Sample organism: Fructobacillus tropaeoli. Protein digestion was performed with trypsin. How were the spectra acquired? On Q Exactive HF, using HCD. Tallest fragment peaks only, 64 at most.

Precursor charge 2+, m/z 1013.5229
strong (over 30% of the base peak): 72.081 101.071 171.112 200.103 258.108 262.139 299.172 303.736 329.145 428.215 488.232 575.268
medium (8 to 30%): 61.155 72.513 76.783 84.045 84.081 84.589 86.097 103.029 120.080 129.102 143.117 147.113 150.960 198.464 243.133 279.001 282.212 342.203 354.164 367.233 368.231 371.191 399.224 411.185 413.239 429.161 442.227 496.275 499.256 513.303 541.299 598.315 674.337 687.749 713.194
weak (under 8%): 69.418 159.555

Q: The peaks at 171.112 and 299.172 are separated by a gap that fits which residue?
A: The gap is 128.060, which matches glutamine (Q), residue mass 128.059.

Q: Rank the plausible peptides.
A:
1. VAQELGIDVVQAEVSPEDK, 99%

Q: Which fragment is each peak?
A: {"imm V": 72.081, "imm E-H2O": 84.045, "imm K-NH3": 84.081, "imm L/I": 86.097, "imm Q": 101.071, "y1-H2O+": 129.102, "a2+": 143.117, "y1+": 147.113, "b2+": 171.112, "internal AQ": 200.103, "internal EL": 243.133, "internal QE": 258.108, "y2+": 262.139, "b3+": 299.172, "internal AQE": 329.145, "internal QEL": 371.191, "internal LGID": 399.224, "b4-NH3+": 411.185, "internal ELGI": 413.239, "b4+": 428.215, "internal SPED": 429.161, "internal AQEL": 442.227, "y4+": 488.232, "a5+": 513.303, "b5+": 541.299, "y5+": 575.268, "b6+": 598.315, "y6+": 674.337}

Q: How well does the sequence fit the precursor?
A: With a calculated m/z of 1013.5206, the error comes to +2.3 ppm.

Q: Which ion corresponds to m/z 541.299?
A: Peak at m/z 541.299, assigned b5+: the first 5 residues (VAQEL), charge 1+.